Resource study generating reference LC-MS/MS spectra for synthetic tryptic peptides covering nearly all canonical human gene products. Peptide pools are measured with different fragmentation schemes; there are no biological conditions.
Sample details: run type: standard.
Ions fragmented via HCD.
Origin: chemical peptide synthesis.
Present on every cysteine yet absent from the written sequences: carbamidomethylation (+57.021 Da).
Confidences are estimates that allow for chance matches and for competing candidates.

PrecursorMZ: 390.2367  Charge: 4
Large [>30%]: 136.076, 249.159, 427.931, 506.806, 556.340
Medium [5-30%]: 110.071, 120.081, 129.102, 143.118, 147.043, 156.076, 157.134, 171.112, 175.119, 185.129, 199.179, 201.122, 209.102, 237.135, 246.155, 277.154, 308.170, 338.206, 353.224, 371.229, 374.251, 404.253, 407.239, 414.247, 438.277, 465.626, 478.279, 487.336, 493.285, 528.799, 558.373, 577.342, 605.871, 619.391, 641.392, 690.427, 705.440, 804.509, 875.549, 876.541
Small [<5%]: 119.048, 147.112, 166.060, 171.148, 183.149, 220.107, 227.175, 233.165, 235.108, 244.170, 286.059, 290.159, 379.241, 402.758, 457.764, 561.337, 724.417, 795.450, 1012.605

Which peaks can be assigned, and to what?
175.119: y1 +R
246.155: y2 +A
374.251: y3 +K
487.336: y4 +L
244.170: y4²⁺
558.373: y5 +A
705.440: y6 +F
353.224: y6²⁺
804.509: y7 +V
402.758: y7²⁺
875.549: y8 +A
438.277: y8²⁺
1012.605: y9 +H
506.806: y9²⁺
338.206: y9³⁺
556.340: y10²⁺ +V
371.229: y10³⁺
605.871: y11²⁺ +V
404.253: y11³⁺
641.392: y12²⁺ +A
427.931: y12³⁺
465.626: y13³⁺ +L
277.154: b2 +YL
249.159: a2
143.118: int AV-CO
157.134: int LA-CO
171.112: int AV
185.129: int LA
209.102: int HA
237.135: int VH
308.170: int VHA
407.239: int AVVH
110.071: H immonium
120.081: F immonium
136.076: Y immonium

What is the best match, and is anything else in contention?
YLAVVHAVFALKAR
Match probability: 99%
Not ruled out: none close